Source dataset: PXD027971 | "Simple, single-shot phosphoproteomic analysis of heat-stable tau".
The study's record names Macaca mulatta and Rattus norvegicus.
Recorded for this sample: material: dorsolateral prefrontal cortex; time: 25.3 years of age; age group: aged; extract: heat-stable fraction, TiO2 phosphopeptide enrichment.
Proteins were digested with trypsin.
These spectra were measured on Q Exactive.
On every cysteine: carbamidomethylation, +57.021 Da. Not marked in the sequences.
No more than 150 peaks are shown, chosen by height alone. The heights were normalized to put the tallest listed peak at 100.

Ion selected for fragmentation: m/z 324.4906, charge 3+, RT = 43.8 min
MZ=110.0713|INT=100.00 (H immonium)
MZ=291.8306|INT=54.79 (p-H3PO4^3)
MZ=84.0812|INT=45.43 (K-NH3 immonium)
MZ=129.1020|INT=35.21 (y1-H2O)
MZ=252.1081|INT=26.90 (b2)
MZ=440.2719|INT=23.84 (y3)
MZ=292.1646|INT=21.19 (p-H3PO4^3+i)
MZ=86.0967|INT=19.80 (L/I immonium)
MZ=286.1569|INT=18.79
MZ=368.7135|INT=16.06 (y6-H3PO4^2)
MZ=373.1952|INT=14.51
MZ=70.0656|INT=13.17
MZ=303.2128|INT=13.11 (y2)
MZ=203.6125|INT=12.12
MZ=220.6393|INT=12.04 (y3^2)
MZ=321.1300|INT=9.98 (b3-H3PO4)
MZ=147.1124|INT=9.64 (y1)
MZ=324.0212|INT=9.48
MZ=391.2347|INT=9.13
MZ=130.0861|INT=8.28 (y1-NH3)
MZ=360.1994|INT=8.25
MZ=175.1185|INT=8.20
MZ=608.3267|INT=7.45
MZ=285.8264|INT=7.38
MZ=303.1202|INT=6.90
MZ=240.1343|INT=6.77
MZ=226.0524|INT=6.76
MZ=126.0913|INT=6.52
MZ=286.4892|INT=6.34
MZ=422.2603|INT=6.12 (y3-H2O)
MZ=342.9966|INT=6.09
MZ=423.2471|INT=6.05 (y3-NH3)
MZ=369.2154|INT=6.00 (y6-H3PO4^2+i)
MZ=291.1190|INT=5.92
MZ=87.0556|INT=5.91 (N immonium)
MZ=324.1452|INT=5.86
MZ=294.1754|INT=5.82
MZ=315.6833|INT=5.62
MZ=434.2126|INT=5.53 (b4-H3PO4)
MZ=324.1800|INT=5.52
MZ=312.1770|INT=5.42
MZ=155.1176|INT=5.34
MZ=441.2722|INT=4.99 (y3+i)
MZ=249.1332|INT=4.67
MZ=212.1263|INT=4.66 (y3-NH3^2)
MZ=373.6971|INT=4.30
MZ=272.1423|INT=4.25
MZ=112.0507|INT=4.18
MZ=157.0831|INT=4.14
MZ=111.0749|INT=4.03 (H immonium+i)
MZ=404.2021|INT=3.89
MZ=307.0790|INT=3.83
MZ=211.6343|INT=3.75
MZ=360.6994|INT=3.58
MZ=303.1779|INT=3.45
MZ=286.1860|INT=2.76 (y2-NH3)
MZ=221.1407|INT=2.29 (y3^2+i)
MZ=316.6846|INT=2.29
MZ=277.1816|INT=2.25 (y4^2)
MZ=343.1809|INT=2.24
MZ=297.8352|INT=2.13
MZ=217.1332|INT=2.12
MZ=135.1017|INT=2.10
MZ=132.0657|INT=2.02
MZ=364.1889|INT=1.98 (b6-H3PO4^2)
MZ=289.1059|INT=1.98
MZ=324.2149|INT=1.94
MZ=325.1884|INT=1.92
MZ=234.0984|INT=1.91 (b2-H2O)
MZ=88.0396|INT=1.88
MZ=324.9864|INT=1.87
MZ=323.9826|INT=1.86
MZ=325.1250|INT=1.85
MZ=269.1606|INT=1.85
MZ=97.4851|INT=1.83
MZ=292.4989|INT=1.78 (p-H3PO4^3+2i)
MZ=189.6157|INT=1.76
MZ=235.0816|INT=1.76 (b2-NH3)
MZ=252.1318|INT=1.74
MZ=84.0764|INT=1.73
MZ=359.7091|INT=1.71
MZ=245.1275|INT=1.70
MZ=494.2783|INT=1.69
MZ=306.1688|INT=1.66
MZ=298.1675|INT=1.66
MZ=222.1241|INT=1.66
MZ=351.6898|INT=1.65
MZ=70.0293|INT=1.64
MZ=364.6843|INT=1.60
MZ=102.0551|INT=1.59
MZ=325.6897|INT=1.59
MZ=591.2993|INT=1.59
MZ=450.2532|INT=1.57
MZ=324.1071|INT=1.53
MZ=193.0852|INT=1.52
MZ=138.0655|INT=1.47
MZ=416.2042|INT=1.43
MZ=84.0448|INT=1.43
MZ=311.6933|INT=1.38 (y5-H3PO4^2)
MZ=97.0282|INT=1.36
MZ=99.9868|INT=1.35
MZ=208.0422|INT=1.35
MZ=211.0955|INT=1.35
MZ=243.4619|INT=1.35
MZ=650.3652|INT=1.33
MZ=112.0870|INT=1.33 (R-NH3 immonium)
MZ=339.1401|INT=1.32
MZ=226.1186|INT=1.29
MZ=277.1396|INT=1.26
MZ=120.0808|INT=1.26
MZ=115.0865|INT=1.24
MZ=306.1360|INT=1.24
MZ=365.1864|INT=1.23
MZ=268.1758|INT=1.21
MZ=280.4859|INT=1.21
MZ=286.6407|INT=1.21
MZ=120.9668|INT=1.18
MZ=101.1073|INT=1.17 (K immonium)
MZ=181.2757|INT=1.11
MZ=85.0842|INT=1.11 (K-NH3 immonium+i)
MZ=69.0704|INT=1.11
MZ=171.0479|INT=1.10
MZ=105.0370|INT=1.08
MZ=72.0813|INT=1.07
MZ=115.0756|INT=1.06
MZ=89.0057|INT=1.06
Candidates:
  HNS(ph)LHRK (near certain, 99%)
Modified residues: phosphorylation on S3 | Molecular formula: C37H63N16O13P | Monoisotopic mass: 970.4498 Da | Mass error: +0.2 ppm | Explained intensity: 59% | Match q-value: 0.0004 | Precursor neutral mass: 970.450 Da | Residues whose order the peaks leave open: H1-N2